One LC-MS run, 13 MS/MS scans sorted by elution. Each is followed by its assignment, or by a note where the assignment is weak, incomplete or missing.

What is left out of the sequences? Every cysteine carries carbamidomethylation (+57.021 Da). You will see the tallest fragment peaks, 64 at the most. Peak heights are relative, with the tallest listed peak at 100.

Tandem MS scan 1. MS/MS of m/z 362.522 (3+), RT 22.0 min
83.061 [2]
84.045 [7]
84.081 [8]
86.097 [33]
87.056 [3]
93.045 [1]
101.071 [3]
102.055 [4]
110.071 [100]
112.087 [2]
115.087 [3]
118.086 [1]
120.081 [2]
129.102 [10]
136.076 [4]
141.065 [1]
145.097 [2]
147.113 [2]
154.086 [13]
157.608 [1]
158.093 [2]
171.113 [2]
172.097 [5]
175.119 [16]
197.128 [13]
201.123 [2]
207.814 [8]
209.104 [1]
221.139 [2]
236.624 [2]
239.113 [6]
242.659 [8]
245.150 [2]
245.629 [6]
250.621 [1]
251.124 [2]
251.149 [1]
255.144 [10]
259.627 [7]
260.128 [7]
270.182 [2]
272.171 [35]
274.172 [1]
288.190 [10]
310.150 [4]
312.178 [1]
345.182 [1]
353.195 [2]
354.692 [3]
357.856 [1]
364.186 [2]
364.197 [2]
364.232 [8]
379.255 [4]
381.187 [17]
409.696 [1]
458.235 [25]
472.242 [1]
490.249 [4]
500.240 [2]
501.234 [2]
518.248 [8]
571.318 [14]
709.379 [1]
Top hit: no confident match
Precursor neutral mass: 1084.544 Da

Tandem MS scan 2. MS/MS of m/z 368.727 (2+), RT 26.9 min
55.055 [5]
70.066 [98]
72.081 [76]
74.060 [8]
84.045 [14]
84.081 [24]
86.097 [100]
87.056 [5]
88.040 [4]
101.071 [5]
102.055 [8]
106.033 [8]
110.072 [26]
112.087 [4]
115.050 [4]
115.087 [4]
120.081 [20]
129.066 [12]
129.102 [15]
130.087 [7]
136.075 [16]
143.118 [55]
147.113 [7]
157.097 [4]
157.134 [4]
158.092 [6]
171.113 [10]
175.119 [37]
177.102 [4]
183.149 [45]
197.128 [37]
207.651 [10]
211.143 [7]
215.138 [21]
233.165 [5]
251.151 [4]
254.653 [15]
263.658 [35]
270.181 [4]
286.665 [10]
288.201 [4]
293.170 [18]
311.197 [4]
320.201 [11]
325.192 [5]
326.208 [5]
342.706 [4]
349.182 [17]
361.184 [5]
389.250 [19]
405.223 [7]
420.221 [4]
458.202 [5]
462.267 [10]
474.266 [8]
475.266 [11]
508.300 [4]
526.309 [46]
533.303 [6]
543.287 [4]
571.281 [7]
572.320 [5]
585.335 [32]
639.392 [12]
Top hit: no confident match
Precursor neutral mass: 735.439 Da

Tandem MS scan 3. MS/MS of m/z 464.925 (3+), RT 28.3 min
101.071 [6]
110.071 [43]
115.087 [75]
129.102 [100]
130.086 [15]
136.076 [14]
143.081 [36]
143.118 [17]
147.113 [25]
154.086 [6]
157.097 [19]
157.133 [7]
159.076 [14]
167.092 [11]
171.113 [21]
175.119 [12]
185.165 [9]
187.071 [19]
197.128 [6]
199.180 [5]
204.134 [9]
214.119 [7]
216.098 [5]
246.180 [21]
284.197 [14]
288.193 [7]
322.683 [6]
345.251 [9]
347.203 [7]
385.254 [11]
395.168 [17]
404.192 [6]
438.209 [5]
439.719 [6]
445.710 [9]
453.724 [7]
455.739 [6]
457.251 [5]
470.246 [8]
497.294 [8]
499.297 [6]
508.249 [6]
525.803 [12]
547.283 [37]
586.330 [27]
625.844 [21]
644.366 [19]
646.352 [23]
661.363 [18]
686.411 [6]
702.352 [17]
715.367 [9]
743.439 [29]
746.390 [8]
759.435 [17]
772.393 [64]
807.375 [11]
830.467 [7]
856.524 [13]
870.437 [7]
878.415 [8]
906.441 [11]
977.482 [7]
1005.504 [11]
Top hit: not identified
Precursor neutral mass: 1391.753 Da
Several fragments fit a peptide of similar m/z: GVGESNPLR, charge 2, m/z 464.75; its peaks: b2+ 157.097, y1+ 175.119, b3+ 214.119, y3+ 385.254, y4+ 499.297, y5+ 586.330, y7+ 772.393

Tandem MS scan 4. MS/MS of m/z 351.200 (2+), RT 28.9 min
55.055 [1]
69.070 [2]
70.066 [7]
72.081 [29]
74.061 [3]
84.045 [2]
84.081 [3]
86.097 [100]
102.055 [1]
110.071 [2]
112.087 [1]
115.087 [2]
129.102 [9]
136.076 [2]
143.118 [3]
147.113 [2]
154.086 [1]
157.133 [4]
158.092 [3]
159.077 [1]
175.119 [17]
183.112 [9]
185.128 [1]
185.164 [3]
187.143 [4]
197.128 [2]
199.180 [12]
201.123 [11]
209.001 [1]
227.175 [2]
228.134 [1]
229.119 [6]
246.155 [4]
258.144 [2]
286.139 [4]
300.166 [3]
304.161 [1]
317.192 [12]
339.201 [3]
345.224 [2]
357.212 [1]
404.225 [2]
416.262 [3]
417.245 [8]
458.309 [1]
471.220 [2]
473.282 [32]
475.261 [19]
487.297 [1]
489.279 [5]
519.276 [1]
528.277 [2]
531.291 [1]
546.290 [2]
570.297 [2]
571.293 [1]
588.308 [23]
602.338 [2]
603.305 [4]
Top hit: LDGVAAR
Estimated probability: 0.95
Intensity explained: 65%
Species: Amycolatopsis mediterranei
Precursor neutral mass: 700.385 Da
Ion assignments:
86.097 immonium L/I
473.282 y5+
72.081 immonium V
588.308 y6+
175.119 y1+
317.192 y3+
201.123 a2+
229.119 b2+
286.139 b3+
246.155 y2+
300.166 y3-NH3+
158.092 y1-NH3+
416.262 y4+
570.297 y6-H2O+
258.144 a3+
228.134 GVA internal
112.087 immonium R-NH3

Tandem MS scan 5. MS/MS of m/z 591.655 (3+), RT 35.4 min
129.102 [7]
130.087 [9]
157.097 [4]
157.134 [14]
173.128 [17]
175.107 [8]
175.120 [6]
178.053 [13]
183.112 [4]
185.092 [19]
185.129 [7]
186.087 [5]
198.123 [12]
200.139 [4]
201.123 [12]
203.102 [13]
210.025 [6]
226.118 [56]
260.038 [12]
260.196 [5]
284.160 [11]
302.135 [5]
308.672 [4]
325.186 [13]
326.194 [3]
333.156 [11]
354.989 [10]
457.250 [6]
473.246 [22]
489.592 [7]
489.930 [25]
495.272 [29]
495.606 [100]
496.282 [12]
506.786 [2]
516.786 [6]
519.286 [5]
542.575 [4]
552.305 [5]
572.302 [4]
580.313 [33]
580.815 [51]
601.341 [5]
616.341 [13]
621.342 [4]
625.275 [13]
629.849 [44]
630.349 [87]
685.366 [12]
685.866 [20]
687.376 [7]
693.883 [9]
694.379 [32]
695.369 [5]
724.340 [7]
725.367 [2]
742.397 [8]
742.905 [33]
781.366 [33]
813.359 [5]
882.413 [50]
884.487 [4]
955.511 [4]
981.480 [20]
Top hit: ALSATLGGIAARTGEAADK
Estimated probability: 0.40
Precursor neutral mass: 1771.943 Da
Ion assignments:
580.313 y12++
685.866 b15++ 13C
157.134 a2+
325.186 b4-H2O+
685.366 b15++
130.087 y1-NH3+
742.397 y16-H2O++
129.102 y1-H2O+
185.129 b2+

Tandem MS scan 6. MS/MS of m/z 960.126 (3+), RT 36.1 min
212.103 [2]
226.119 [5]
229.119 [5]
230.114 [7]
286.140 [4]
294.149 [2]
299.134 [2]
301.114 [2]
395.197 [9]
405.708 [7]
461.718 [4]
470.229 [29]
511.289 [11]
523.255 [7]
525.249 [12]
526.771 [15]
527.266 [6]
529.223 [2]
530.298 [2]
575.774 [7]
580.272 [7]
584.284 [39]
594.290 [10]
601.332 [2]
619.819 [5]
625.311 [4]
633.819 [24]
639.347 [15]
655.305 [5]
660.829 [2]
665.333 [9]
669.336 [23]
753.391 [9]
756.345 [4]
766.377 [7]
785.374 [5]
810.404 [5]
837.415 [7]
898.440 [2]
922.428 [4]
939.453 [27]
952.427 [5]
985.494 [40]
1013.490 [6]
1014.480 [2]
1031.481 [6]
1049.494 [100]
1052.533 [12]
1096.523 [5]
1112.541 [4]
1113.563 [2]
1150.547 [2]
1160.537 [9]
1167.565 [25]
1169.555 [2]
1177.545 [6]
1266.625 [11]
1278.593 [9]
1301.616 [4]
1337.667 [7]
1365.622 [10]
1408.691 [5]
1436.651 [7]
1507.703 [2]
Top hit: no peptide assigned
Precursor neutral mass: 2877.356 Da

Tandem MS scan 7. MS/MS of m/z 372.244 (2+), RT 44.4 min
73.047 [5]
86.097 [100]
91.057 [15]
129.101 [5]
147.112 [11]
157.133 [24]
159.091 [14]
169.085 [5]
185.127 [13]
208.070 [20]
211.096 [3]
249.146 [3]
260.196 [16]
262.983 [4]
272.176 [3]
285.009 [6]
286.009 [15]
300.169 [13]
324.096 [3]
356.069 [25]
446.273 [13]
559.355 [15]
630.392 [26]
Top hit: LAISLAR
Estimated probability: 0.60
Precursor neutral mass: 742.473 Da
Ion assignments:
86.097 immonium L/I
630.392 y6+
157.133 a2+
559.355 y5+
446.273 y4+
185.127 b2+

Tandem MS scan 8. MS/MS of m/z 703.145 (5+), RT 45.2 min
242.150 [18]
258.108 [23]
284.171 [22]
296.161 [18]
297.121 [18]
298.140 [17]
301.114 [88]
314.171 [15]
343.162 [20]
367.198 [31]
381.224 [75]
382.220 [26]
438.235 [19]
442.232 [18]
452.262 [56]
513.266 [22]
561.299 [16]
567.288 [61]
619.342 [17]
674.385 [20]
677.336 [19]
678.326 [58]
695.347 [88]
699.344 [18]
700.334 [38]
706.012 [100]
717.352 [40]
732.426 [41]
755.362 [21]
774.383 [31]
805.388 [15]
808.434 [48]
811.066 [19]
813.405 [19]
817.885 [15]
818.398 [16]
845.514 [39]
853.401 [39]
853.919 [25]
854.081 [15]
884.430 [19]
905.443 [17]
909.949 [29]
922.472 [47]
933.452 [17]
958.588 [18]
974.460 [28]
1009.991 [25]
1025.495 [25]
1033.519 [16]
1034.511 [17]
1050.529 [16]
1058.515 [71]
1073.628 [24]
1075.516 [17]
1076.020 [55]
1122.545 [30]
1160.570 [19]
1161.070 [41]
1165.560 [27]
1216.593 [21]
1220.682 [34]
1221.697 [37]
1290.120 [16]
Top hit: unidentified
Precursor neutral mass: 3510.689 Da
Several fragments fit a peptide of similar m/z: GKFDLILNTVSAK, charge 2, m/z 703.40; its peaks: y6+ 619.342, b6+ 674.385, y7+ 732.426, y8+ 845.514, y9+ 958.588, y11+ 1220.682

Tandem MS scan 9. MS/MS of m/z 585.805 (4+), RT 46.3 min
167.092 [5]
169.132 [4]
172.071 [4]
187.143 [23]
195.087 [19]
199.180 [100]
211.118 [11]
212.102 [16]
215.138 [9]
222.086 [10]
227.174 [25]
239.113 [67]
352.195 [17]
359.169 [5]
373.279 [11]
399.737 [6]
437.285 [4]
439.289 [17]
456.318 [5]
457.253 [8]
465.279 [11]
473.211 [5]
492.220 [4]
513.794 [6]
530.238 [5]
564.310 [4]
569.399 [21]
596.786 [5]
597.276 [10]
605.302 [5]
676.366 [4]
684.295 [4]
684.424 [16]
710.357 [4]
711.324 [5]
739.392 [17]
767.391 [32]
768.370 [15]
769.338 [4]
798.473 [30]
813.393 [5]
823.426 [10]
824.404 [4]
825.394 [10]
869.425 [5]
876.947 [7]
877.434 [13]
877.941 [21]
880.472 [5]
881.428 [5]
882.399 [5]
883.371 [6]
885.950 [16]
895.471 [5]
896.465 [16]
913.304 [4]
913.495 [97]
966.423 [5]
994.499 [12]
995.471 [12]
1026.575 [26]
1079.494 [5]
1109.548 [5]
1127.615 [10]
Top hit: none found
Precursor neutral mass: 2339.191 Da

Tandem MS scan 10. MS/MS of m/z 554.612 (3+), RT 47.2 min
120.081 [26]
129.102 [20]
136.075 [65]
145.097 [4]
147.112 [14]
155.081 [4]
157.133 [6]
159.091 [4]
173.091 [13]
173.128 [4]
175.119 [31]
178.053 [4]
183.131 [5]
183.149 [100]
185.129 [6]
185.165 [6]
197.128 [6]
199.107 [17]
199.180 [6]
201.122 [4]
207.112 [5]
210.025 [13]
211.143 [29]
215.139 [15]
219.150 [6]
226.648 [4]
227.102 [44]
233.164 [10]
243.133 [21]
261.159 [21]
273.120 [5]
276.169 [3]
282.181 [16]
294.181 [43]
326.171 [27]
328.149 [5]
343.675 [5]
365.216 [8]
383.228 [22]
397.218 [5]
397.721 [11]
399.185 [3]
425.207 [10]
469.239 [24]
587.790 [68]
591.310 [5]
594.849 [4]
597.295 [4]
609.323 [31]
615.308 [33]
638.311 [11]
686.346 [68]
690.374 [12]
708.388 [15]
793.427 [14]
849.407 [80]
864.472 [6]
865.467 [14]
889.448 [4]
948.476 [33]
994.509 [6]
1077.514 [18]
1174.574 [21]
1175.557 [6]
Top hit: none found
Precursor neutral mass: 1660.814 Da

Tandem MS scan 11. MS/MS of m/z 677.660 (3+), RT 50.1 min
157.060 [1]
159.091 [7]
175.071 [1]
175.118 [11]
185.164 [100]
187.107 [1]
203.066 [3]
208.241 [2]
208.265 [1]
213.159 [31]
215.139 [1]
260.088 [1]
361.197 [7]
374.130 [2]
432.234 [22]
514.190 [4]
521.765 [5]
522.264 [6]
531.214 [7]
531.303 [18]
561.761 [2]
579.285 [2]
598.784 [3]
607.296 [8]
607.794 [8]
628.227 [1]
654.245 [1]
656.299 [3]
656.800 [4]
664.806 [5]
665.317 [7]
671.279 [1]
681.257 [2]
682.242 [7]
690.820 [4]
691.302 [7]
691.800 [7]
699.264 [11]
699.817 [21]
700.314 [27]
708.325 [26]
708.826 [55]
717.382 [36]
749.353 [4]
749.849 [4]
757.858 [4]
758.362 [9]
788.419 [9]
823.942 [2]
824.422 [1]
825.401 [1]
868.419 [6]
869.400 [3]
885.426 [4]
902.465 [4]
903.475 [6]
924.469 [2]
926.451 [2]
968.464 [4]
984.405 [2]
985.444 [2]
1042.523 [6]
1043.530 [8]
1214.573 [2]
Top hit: no peptide assigned
Precursor neutral mass: 2029.958 Da

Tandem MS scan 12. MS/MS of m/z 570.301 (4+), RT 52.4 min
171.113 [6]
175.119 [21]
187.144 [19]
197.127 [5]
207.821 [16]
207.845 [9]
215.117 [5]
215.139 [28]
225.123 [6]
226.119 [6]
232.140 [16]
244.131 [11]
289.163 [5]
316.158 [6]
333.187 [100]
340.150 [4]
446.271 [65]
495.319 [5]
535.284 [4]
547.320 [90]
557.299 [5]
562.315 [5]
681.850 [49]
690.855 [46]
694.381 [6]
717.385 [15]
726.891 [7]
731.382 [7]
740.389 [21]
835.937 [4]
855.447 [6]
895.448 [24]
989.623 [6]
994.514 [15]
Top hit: no reliable match
Precursor neutral mass: 2277.175 Da

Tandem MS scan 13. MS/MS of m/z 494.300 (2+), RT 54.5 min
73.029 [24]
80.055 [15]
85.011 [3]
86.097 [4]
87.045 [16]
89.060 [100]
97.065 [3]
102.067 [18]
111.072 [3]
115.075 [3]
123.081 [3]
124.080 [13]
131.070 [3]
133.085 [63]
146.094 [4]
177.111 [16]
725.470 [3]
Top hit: no peptide assigned
Precursor neutral mass: 986.585 Da

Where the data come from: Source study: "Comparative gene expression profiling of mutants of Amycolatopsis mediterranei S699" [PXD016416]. In terms of species, the sample is from Amycolatopsis mediterranei S699. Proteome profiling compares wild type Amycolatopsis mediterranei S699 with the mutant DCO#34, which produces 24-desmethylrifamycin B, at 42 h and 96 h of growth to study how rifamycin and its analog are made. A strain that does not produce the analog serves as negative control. The sample: material: cells. The digesting enzyme was trypsin. Instrument of acquisition: Q Exactive.